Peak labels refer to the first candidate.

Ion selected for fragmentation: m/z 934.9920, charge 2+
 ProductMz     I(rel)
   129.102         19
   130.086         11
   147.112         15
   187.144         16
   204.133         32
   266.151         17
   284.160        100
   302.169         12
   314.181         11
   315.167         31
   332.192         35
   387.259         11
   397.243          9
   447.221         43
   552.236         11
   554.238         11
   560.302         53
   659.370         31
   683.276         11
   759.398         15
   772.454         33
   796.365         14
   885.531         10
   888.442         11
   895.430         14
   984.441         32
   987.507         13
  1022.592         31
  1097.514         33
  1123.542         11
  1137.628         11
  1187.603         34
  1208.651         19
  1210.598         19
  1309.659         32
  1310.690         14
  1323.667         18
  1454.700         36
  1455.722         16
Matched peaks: y1 +K 147.112; y2 +G 204.133; y3 +Q 332.192; y4 +D 447.221; y5 +L 560.302; y6 +V 659.370; y7 +L 772.454; y8 +I 885.531; y9 +H 1022.592; y10 +D 1137.628; y11 +A 1208.651; y12 +D 1323.667; b3 +IST 302.169; b9 984.441; b10 +I 1097.514; b11 +L 1210.598; b12 +V 1309.659; y1-H2O 129.102; y1-NH3 130.086; y3-H2O 314.181; y3-NH3 315.167; b3-H2O 284.160; b4-H2O 397.243
Proposed peptide: ISTIMDADHILVLDQGK [99%]
Molecular formula: C81H137N21O27S; Calculated monoisotopic mass: 1867.9713 Da; Precursor mass error: -1.0 ppm; Bond coverage: 13 of 16; Protein's organism: Streptococcus mutans; Neutral mass: 1867.969 Da; Order not fixed by the main ion series: I1-T3, I4-M5

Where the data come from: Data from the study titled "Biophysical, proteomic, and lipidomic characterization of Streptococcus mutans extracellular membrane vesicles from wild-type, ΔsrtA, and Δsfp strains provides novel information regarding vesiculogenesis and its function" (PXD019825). Taxonomy: Streptococcus mutans serotype C. Proteins were cut into peptides with trypsin. For these measurements the instrument was Q Exactive HF.